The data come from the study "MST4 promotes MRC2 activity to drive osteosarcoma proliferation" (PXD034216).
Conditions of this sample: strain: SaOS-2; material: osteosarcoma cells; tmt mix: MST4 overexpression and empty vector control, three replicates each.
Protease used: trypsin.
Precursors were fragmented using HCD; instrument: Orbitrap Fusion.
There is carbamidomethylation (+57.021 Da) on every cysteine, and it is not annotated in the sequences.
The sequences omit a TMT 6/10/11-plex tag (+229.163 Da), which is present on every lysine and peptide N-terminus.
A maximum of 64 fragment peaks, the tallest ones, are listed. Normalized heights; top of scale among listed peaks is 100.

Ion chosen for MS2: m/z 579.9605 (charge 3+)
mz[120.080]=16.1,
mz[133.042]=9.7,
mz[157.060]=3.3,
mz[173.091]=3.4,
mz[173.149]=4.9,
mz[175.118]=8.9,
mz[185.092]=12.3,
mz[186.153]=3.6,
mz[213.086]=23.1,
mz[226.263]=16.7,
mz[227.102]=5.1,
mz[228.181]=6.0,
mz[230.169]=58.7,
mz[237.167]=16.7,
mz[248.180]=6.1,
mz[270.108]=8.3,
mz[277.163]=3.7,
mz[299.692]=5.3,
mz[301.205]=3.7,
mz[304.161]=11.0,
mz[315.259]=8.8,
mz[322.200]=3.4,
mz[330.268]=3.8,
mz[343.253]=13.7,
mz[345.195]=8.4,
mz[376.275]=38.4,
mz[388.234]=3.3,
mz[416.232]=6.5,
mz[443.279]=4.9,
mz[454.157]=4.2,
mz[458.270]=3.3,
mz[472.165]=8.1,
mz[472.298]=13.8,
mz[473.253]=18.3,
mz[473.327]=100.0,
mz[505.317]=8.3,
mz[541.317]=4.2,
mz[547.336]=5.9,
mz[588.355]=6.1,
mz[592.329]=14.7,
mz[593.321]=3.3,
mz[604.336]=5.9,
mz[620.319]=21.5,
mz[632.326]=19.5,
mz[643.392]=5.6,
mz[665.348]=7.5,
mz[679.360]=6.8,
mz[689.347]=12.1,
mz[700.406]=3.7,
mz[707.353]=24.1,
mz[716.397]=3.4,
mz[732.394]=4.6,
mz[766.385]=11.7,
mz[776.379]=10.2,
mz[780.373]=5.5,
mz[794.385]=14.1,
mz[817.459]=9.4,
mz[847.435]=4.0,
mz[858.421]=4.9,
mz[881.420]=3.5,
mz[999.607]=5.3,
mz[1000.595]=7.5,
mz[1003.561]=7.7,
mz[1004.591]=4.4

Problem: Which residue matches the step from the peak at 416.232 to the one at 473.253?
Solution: Here the gap is 57.021, a match for glycine (G) with its residue mass of 57.021.

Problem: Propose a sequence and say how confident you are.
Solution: DAGFSSPDGSDPK
Estimated confidence: 99%

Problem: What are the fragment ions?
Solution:
376.275 → y1
473.327 → y2
237.167 → y2++
588.355 → y3
847.435 → y6
345.195 → b1
416.232 → b2
473.253 → b3
620.319 → b4
707.353 → b5
794.385 → b6
689.347 → b5-H2O
776.379 → b6-H2O
388.234 → a2
592.329 → a4
679.360 → a5
766.385 → a6
185.092 → internal-SP
213.086 → internal-PD
270.108 → internal-PDG
472.165 → internal-PDGSD
120.080 → immonium F
230.169 → tag ion

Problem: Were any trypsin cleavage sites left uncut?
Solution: No missed sites.

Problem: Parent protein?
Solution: WD repeat-containing protein 48 (WDR48, Q8TAF3), residues 447 to 459.

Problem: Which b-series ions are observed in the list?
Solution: b1, b2, b3, b4, b5 and b6.

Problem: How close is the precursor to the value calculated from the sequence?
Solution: The mass error is -1.5 ppm, as the calculated m/z is 579.9614.